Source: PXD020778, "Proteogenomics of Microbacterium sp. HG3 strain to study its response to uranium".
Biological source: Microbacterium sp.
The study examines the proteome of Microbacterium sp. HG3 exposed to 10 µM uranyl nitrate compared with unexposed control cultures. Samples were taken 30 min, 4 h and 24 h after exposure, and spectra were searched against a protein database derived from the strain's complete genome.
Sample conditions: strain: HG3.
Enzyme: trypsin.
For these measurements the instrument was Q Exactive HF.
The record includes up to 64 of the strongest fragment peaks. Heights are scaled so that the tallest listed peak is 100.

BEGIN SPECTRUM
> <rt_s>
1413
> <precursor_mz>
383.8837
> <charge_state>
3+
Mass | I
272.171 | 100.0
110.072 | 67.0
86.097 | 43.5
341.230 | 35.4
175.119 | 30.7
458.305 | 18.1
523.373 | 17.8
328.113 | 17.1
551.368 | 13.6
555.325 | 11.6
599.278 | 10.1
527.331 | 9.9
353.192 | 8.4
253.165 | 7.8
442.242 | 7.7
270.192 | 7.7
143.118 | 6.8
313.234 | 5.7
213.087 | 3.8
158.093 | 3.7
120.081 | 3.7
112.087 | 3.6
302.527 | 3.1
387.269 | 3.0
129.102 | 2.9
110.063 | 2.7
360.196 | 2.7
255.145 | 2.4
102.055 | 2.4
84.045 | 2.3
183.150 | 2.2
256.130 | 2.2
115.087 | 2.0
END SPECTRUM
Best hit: LRAPLPDDPR
Est. probability: 99%
Intensity explained: 66%
Bonds covered: 5 of 9
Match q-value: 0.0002
Neutral mass: 1148.629 Da
Order not shown by the fragments: L1-R2, P4-L5, P6-D8
Annotated peaks:
m/z 272.171: y2
m/z 86.097: L/I immonium
m/z 341.230: b3
m/z 175.119: y1
m/z 523.373: a5
m/z 328.113: internal-PDD
m/z 551.368: b5
m/z 599.278: y5
m/z 253.165: b2-NH3
m/z 270.192: b2
m/z 313.234: a3
m/z 213.087: internal-PD
m/z 158.093: y1-NH3
m/z 112.087: R-NH3 immonium
m/z 255.145: y2-NH3
Another precursor seems to contribute: RLDGIHALVR, 3+, precursor 383.90. Ions: y3 387.269, b4 442.242, y4 458.305, b5 555.325